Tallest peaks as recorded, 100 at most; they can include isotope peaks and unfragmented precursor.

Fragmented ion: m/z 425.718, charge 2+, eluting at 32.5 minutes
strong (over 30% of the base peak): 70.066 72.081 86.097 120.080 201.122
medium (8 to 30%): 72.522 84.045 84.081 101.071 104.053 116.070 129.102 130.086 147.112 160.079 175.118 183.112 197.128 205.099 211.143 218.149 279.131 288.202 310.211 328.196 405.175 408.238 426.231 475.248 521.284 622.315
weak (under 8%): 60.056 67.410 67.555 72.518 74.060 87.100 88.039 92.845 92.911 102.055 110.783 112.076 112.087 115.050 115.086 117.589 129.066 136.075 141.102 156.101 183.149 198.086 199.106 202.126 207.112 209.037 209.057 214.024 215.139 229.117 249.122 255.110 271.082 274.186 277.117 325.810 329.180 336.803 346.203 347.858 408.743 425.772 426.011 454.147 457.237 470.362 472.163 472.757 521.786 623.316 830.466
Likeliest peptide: DLFEQAK
Chance of being right: 99%
Modifications: none | Molecular formula: C38H59N9O13 | Calculated mass: 849.4232 Da | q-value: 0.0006 | Taxon: Nitrospira moscoviensis | Residues whose order the peaks leave open: D1-L2
Annotation:
84.045	immonium E-H2O
84.081	immonium K-NH3
86.097	immonium L/I
87.100	immonium L/I isotope
88.039	a1
101.071	immonium Q
102.055	immonium E
120.080	immonium F
129.102	y1-H2O
130.086	y1-NH3
147.112	y1
201.122	a2
202.126	a2 isotope
218.149	y2
229.117	b2
328.196	y3-H2O
329.180	y3-NH3
346.203	y3
405.175	int FEQ
457.237	y4-H2O
475.248	y4
622.315	y5
623.316	y5 isotope

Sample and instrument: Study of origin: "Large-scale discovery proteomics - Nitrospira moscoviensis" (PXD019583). Derived from Nitrospira moscoviensis. Recorded for this sample: run type: fraction series; strain: M-1; genome: NZ_CP011801.1; material: cells; medium: NOB mineral salts medium with nitrite; setting: membrane bioreactor, steady state; extract: soluble protein fraction, high pH reversed-phase fractionated; fraction: high pH fraction 2. Digested with trypsin. Instrument: Q Exactive.